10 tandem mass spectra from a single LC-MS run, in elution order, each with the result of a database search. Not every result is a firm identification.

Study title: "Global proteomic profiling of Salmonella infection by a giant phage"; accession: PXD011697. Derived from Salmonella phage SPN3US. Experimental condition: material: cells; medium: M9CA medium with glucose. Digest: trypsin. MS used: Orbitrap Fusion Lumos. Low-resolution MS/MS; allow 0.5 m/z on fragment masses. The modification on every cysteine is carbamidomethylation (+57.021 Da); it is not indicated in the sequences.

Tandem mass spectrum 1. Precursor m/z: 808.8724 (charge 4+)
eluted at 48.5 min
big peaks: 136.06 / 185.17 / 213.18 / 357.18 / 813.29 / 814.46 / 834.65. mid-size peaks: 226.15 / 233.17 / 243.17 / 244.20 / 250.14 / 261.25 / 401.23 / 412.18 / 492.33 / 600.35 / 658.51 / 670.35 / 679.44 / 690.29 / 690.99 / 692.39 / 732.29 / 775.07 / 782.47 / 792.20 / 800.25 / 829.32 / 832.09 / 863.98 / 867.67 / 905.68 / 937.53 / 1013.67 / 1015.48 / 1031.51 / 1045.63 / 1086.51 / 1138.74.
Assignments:
mz,ion
1015.48,y9
814.46,y14++
863.98,y15++
937.53,y16++
1045.63,y18++
1138.74,y20++
834.65,y22+++
213.18,b2
732.29,b6
829.32,b7
185.17,a2
136.06,Y immonium
Potential peptides:
#1 LVIENYPQGESEM[+15.9949]VTM[+31.9898]PNHPNKPEMGSR	long shot

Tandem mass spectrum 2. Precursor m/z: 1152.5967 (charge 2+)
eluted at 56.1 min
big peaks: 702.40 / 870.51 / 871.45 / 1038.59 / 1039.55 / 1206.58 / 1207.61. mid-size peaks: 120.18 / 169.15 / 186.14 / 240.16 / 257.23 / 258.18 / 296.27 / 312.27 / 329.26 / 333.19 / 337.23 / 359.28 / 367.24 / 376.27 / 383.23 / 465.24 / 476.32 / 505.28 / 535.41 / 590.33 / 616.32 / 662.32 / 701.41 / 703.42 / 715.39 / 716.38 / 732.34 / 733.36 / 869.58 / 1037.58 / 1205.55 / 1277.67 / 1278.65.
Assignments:
mz,ion
476.32,y4
702.40,y6
870.51,y8
1038.59,y10
1206.58,y12
1277.67,y13
333.19,b3
590.33,b5
732.34,b7
359.28,y3-H2O
715.39,b7-NH3
703.42,y6 isotope
871.45,y8 isotope
1039.55,y10 isotope
1207.61,y12 isotope
1278.65,y13 isotope
Potential peptides:
#1 FGQQEAAPVVAPAPAPAPEVQ[+0.9840]TK	likely

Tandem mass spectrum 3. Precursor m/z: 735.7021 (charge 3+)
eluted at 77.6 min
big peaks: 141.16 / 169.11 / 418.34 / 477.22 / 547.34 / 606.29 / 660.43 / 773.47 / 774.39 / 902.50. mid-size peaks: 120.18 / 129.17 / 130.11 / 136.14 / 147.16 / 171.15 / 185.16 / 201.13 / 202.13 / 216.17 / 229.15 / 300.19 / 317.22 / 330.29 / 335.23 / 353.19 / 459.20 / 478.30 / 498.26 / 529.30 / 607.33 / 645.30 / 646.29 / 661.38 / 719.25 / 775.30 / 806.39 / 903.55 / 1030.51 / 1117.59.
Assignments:
mz,ion
147.16,y1
317.22,y3
418.34,y4
547.34,y5
660.43,y6
773.47,y7
902.50,y8
1030.51,y9
1117.59,y10
169.11,b2
353.19,b4
645.30,b6
774.39,b7
129.17,y1-H2O
300.19,y3-NH3
529.30,y5-H2O
335.23,b4-H2O
498.26,b5-H2O
141.16,a2
136.14,Y immonium
661.38,y6 isotope
775.30,b7 isotope
903.55,y8 isotope
Potential peptides:
#1 [+26.0157]-AAPSYEELSNSQELLETGIK	very likely
Calculated monoisotopic mass: 2204.0849 Da

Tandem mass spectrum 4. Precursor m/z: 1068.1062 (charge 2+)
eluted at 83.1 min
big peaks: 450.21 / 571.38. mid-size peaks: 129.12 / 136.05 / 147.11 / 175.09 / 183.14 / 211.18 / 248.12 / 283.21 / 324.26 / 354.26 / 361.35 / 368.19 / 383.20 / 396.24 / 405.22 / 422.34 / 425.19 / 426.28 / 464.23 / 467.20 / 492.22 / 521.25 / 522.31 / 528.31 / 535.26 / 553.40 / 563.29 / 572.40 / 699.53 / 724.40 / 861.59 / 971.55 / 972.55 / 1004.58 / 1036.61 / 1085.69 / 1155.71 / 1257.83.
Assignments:
mz,ion
147.11,y1
248.12,y2
361.35,y3
571.38,y5
699.53,y6
971.55,y9
1155.71,y11
324.26,b3
129.12,y1-H2O
553.40,y5-H2O
492.22,b5-NH3
563.29,b6-NH3
861.59,b9-H2O
572.40,y5 isotope
972.55,y9 isotope
Potential peptides:
#1 LLD[-18.0106]NAAADLTAISGQKPLITK	long shot

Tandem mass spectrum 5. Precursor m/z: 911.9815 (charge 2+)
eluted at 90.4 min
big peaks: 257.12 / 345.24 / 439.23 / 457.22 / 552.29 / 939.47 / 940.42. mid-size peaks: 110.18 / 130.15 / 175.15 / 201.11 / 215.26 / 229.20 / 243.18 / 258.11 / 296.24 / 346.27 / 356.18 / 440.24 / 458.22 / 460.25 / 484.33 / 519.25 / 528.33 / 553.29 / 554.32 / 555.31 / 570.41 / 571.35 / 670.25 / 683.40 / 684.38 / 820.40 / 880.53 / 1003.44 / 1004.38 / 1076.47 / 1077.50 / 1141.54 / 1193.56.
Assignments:
mz,ion
175.15,y1
345.24,y3
460.25,y4
1003.44,y9
257.12,b2
356.18,b3
457.22,b4
570.41,b5
683.40,b6
820.40,b7
439.23,b4-H2O
552.29,b5-H2O
130.15,a1
229.20,a2
110.18,H immonium
458.22,b4 isotope
Potential peptides:
#1 [+26.0157]-MVVTLIHPIAM[+15.9949]DDGLR	very likely
Calculated monoisotopic mass: 1821.9481 Da

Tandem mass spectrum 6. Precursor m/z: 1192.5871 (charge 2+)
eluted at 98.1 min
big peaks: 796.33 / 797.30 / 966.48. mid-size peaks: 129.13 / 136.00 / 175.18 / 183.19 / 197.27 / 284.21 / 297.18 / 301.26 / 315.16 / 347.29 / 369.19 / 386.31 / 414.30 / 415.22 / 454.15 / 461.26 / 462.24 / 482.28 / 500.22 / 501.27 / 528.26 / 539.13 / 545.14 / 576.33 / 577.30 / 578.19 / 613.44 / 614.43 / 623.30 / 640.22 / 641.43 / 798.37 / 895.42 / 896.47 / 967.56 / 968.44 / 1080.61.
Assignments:
mz,ion
347.29,y3
461.26,y4
576.33,y5
796.33,y7
895.42,y8
966.48,y9
129.13,b2
301.26,b4
414.30,b5
528.26,b7
641.43,b8
284.21,b4-NH3
454.15,b6-NH3
623.30,b8-H2O
500.22,a7
136.00,Y immonium
896.47,y8 isotope
967.56,y9 isotope
Potential peptides:
#1 AGN[+0.9840]GLGGLSTM[+15.9949]LSEIAVGYDNSLK	very likely
Calculated monoisotopic mass: 2383.1577 Da

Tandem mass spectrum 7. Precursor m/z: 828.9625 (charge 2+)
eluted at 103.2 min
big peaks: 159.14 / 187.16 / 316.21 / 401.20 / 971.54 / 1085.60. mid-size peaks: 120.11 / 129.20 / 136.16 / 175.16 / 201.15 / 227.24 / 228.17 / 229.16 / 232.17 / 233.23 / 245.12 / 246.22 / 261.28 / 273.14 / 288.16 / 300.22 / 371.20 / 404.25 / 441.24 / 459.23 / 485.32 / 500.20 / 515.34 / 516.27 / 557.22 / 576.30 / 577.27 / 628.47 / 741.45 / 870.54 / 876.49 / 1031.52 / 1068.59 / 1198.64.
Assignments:
mz,ion
175.16,y1
401.20,y3
515.34,y4
628.47,y5
741.45,y6
870.54,y7
971.54,y8
1085.60,y9
1198.64,y10
187.16,b2
316.21,b3
459.23,b4
1068.59,y9-NH3
441.24,b4-H2O
159.14,a2
288.16,a3 or y2
Potential peptides:
#1 SVEE[+14.0157]LNTELLNLLR	very likely
Calculated monoisotopic mass: 1655.9094 Da

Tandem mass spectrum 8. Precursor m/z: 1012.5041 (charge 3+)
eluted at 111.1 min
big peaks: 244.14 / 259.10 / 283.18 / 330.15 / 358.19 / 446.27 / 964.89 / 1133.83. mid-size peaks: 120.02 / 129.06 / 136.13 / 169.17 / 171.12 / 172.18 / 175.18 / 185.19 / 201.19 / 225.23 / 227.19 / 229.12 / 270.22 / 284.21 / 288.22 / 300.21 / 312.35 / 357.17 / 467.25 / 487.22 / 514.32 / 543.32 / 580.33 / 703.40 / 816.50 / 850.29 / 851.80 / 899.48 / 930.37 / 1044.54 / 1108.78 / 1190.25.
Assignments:
mz,ion
175.18,y1
288.22,y2
446.27,y4
703.40,y7
816.50,y8
1133.83,y22++
270.22,y2-H2O
543.32,y5-H2O
850.29,y25+++ or b8-NH3
120.02,F immonium
Potential peptides:
#1 QMVEPGQPALNAIAEHFGSELIAADGTLR	toss-up
#2 VTSASPLSQAAKDAGYVGASWGGVGDGDVKGK	long shot
The fragments do not clearly separate these candidates.

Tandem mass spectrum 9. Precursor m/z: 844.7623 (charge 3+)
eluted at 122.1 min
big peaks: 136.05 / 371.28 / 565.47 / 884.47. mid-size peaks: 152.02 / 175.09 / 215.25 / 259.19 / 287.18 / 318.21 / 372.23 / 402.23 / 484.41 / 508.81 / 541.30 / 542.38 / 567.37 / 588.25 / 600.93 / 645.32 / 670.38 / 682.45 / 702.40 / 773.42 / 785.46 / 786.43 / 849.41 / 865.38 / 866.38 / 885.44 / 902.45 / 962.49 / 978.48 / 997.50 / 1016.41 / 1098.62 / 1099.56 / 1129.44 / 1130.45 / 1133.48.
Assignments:
mz,ion
175.09,y1
371.28,y3
484.41,y4
541.30,y5
670.38,y6
785.46,y7
884.47,y8
997.50,y9
1098.62,y10
287.18,b2
402.23,b3
588.25,b4
645.32,b5
773.42,b7
902.45,b8
1016.41,b9
508.81,b9++
1129.44,b10
565.47,b10++
600.93,b11++
682.45,b12++
865.38,b16-H2O++
259.19,a2
702.40,b6 or y13++
136.05,Y immonium
372.23,y3 isotope
786.43,y7 isotope
885.44,y8 isotope
1099.56,y10 isotope
1130.45,b10 isotope
Potential peptides:
#1 [+26.0157]-LFDWGGAENLAYATLVDEGIPVR	very likely
Calculated monoisotopic mass: 2531.2696 Da

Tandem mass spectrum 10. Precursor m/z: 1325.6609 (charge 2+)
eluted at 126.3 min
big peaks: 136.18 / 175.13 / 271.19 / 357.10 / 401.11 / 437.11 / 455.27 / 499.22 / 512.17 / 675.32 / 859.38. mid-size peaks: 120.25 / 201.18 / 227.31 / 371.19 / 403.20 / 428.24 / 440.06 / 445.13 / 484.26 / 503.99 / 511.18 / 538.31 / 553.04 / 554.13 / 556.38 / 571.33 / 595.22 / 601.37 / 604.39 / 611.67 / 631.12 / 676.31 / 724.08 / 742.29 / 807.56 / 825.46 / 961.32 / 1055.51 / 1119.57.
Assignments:
mz,ion
675.32,y6
859.38,y8
1119.57,y10
271.19,b2
455.27,b4
556.38,b5
742.29,b7
538.31,b5-H2O
595.22,b6-H2O
825.46,b8-H2O
120.25,F immonium
Potential peptides:
#1 [+42.0106]-LDIATGETIEFAEVLM[+15.9949]IANGEEVK	toss-up